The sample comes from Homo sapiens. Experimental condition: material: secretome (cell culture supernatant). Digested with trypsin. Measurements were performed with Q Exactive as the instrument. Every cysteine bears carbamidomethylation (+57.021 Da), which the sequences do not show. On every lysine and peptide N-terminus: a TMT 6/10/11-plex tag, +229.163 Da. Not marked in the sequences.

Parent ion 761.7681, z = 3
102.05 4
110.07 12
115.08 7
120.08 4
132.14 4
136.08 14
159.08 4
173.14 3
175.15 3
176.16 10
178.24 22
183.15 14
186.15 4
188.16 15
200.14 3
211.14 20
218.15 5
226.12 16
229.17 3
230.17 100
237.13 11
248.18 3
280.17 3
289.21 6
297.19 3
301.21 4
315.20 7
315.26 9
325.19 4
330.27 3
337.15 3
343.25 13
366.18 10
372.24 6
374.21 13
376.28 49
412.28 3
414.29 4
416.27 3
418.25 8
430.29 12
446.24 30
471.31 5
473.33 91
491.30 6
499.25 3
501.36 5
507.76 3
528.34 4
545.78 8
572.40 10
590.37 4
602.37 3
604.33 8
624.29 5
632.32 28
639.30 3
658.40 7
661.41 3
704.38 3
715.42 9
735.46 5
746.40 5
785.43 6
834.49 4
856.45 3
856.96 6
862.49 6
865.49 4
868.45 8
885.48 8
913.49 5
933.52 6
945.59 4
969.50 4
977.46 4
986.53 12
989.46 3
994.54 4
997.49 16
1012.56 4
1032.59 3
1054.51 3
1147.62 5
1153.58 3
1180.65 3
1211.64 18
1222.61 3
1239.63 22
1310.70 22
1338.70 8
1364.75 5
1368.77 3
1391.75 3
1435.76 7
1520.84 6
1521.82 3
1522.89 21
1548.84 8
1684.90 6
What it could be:
1. SEWPREPQVPLYVPK (prob. 0.99)
Molecular formula: C102[13C]8H169N23[15N]2O27 | From protein: Epidermal growth factor receptor kinase substrate 8-like protein 2 (EPS8L2, Q9H6S3) | Protein's organism: Homo sapiens | Measured neutral mass: 2282.282 Da | Order not shown by the fragments: S1-E2, P4-R5, P7-Q8
Ions assigned:
immonium Y 136.08
cleaved tag 230.17
a1 289.21
PQV internal 325.19
PLY internal 374.21
y1 376.28
a2 418.25
b2 446.24
y2 473.33
b6-17^2 499.25
b6^2 507.76
y3 572.40
a3 604.33
b3 632.32
y4 735.46
b12^2 856.45
b12^2 M+1 856.96
b5-17 868.45
b5 885.48
y6 945.59
b6-17 997.49
a8 1211.64
b8-17 1222.61
b8 1239.63
a9 1310.70
b9 1338.70
b10 1435.76
a11 1520.84
b11 1548.84